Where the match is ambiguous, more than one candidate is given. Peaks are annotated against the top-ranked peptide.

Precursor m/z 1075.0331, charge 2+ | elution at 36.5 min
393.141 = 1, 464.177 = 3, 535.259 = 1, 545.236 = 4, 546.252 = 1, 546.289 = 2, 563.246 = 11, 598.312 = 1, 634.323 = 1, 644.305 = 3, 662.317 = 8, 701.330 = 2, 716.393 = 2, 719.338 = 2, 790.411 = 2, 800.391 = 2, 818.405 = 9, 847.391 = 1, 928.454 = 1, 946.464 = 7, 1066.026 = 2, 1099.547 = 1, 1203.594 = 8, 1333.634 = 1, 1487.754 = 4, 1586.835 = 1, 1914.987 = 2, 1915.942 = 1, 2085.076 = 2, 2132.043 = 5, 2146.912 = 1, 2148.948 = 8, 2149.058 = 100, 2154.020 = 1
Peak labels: y6 at 546.289; y8 at 716.393; y13 at 1203.594; y16 at 1487.754; y17 at 1586.835; y21 at 1914.987; b4 at 393.141; b5 at 464.177; b6 at 563.246; b7 at 662.317; b8 at 719.338; b9 at 818.405; b10 at 946.464; b6-18 at 545.236; b7-18 at 644.305; b8-18 at 701.330; b9-18 at 800.391; b10-18 at 928.454; a7 at 634.323; a9 at 790.411; precursor-18^2 at 1066.026; precursor at 2149.058
Top hit: SM(+15.99)TGAVVGVQPFGGEGLSGTGPK (confidence 90%)
Mods: oxidation on M2 | Elemental formula: C92H149N25O32S | Error: -0.2 ppm | Intensity explained: 87% | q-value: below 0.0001 | Protein: Bifunctional protein PutA (putA, A0A0H3C5Q1) | Position in protein: 975-997 | Species: Caulobacter vibrioides | Observed mass: 2148.052 Da | Order not shown by the fragments: S1-M2, T3-G4, P11-E15, G16-L17, S18-K23

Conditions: Taxonomy: Caulobacter vibrioides NA1000. Experimental condition: strain: NA1000; material: whole cells. Proteolytic enzyme: trypsin. MS used: timsTOF Pro.